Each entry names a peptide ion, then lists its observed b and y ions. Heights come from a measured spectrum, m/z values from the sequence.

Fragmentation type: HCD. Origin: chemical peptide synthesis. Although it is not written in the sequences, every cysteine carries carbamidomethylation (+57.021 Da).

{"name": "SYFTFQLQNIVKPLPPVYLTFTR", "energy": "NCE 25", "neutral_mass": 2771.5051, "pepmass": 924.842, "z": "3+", "ms2": [[175.119,3,"y1"],[251.103,43,"b2"],[398.171,22,"b3"],[499.219,13,"b4"],[547.306,100,"y9^2+"],[646.287,4,"b5"],[652.374,12,"y11^2+"],[716.422,32,"y12^2+"],[735.393,3,"b12^2+"],[765.956,11,"y13^2+"],[774.346,7,"b6"],[783.919,7,"b13^2+"],[800.430,5,"y6"],[822.498,5,"y14^2+"],[840.461,6,"b14^2+"],[879.519,12,"y15^2+"],[887.430,7,"b7"],[943.549,24,"y16^2+"],[996.551,15,"y8"],[1000.091,26,"y17^2+"],[1015.488,3,"b8"],[1064.120,35,"y18^2+"],[1093.604,73,"y9"],[1129.531,4,"b9"],[1137.654,36,"y19^2+"],[1188.178,44,"y20^2+"],[1242.615,8,"b10"],[1261.712,30,"y21^2+"],[1303.741,34,"y11"],[1341.684,12,"b11"],[1469.779,2,"b12"],[1679.916,8,"b14"]]}

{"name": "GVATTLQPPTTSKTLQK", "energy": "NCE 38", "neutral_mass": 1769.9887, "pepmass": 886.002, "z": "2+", "ms2": [[147.113,8,"y1"],[157.097,28,"b2"],[228.134,28,"b3"],[275.171,9,"y2"],[329.182,12,"b4"],[388.255,8,"y3"],[489.303,19,"y4"],[550.819,13,"y10^2+"],[617.398,10,"y5"],[704.430,12,"y6"],[805.478,12,"y7"],[1003.578,24,"y9"],[1100.631,100,"y10"]]}

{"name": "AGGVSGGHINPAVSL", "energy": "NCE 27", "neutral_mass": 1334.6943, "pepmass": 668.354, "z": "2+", "ms2": [[110.071,1,"immonium H"],[129.066,1,"b2"],[132.102,13,"y1"],[186.087,5,"b3"],[219.134,100,"y2"],[285.156,10,"b4"],[318.202,12,"y3"],[372.188,3,"b5"],[389.239,1,"y4"],[425.712,13,"b10^2+"],[429.209,1,"b6"],[474.238,42,"b11^2+"],[486.292,14,"y5"],[509.757,88,"b12^2+"],[559.291,26,"b13^2+"],[600.335,1,"y6"],[602.807,10,"b14^2+"],[623.290,5,"b8"],[736.374,9,"b9"],[850.417,38,"b10"],[907.500,1,"y9"],[947.469,3,"b11"],[964.521,2,"y10"],[1018.506,47,"b12"],[1051.553,5,"y11"],[1117.575,41,"b13"],[1204.607,1,"b14"]]}